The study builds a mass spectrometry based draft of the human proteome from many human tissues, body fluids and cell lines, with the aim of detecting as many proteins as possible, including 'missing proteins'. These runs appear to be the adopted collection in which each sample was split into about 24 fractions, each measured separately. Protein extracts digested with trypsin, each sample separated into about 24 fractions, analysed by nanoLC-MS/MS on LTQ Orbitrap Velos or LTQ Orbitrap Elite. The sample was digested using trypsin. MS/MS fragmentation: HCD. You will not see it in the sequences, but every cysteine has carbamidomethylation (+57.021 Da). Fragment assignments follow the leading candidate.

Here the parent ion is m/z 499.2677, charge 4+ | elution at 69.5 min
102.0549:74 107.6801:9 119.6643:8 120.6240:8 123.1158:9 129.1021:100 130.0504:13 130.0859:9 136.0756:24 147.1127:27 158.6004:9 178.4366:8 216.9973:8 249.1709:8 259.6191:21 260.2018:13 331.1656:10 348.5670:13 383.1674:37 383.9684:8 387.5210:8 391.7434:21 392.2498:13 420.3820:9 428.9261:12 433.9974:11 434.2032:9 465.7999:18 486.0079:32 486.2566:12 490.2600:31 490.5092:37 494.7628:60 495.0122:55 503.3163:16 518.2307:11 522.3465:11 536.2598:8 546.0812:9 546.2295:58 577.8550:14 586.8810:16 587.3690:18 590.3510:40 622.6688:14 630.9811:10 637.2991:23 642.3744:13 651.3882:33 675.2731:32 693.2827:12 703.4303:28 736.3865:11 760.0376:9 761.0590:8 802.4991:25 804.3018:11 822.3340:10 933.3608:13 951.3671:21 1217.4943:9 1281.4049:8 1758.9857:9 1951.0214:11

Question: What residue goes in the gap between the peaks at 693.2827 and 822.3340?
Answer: The separation is 129.0513, consistent with glutamate (E) at residue mass 129.0426.

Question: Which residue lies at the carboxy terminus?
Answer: It is lysine (K).

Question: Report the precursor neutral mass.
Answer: M = (m/z − 1.00728) × 4 = 1993.042 Da.

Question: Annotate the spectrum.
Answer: 147.1127 is y1 +K, 260.2018 is y2 +L, 503.3163 is y4 +DK, 590.3510 is y5 +S, 703.4303 is y6 +L, 802.4991 is y7 +V, 465.7999 is y8 2+ +K, 522.3465 is y9 2+ +I, 348.5670 is y9 3+, 651.3882 is y11 2+ +EE, 693.2827 is b5, 822.3340 is b6 +E, 951.3671 is b7 +E, 536.2598 is b13 3+, 129.1021 is y1-H2O, 130.0859 is y1-NH3, 577.8550 is y10-H2O 2+, 642.3744 is y11-H2O 2+, 383.1674 is b3-H2O, 546.2295 is b4-H2O, 675.2731 is b5-H2O, 804.3018 is b6-H2O, 933.3608 is b7-H2O, 637.2991 is b10-H2O 2+, 102.0549 is a1, 494.7628 is precursor-H2O 4+, 495.0122 is precursor-NH3 4+, 136.0756 is imm(Y)

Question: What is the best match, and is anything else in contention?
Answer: EDRYEEEIKVLSDKLK - 0.99

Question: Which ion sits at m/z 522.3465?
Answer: At m/z 522.3465: y9 2+, corresponding to the last 9 residues (IKVLSDKLK), charge 2+.